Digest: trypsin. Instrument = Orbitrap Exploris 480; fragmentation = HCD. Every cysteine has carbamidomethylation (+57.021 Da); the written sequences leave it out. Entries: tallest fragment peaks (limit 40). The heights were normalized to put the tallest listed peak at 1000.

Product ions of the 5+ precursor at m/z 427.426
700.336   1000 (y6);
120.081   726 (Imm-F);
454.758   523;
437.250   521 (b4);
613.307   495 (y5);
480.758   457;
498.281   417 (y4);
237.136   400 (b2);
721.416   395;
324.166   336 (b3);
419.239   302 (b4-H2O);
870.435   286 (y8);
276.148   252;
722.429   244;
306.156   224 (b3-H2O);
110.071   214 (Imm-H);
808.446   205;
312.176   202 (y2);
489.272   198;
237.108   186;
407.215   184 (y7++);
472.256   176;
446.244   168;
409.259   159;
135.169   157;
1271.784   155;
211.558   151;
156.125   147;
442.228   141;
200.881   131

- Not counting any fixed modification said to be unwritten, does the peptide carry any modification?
  Negative.

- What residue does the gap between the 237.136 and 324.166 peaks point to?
  Observed 87.030, residue mass 87.032, matched to serine (S).

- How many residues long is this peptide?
  A total of 19 residues.

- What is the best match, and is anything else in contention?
  HVSLPAFNHLFGLSDSVHR [99%]

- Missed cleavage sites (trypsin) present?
  Zero.